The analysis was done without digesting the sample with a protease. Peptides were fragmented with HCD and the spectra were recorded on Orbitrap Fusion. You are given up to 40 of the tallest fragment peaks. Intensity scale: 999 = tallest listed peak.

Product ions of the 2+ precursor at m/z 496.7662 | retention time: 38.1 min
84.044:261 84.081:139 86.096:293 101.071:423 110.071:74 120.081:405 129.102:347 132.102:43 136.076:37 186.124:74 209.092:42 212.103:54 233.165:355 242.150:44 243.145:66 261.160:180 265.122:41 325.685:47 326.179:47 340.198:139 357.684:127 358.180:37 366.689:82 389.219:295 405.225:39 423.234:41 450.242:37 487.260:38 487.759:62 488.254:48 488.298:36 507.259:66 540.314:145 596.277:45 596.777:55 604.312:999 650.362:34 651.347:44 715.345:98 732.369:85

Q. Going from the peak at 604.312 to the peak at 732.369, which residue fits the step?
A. The spacing comes out at 128.057. That corresponds to glutamine (Q), residue mass 128.059.

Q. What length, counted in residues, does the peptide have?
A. Residue count: 9.

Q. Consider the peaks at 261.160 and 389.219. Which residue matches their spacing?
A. The residue matching the gap of 128.059 is glutamine (Q), residue mass 128.059.

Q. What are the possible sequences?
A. FLQPGGKM[+15.9949]V
Confidence: confident
Could also be: none close

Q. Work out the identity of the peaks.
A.
y6: 604.312
immonium Q: 101.071
immonium F: 120.081
a2: 233.165
b3: 389.219
immonium L/I: 86.096
immonium Q-17: 84.044
b2: 261.160
y6-64: 540.314
int. PGGK: 340.198
immonium K-17: 84.081
y7-17: 715.345
y7: 732.369
y7^2: 366.689
int. GK: 186.124
int. GGK: 243.145
y5: 507.259
prec-18^2: 487.759
int. PGG: 212.103
prec-17^2: 488.254
int. LQ: 242.150
y8^2: 423.234
y2: 265.122
y7-17^2: 358.180
y4: 450.242